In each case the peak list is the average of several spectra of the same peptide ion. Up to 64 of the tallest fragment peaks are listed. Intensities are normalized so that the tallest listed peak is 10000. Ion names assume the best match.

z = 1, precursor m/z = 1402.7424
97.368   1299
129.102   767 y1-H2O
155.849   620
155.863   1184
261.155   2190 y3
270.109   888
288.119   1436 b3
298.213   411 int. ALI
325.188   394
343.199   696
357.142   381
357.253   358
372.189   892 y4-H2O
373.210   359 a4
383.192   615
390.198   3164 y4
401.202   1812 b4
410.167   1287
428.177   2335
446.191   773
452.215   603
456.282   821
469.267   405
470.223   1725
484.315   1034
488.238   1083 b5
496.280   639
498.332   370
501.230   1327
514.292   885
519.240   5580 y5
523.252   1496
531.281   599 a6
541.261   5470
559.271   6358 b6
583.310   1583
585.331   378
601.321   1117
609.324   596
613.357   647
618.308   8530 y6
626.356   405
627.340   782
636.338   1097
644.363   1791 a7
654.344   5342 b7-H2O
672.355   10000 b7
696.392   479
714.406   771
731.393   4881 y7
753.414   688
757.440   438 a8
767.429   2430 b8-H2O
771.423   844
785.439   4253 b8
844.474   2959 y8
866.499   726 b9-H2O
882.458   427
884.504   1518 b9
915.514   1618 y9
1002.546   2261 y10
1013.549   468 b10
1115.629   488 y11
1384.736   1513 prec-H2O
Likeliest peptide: ASEISALIVEEGGK (confidence 0.99)
Mods: none; Formula: C60H103N15O23; Theoretical neutral mass: 1401.7351 Da; Matched intensity: 68%; Protein match: Lactaldehyde dehydrogenase (aldA, P25553); Protein positions: 83-96; Protein's organism: Escherichia coli; Residues whose order the peaks leave open: A1-E3, G12-K14

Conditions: The specimen is from Escherichia coli. Note that fragmentation was by HCD.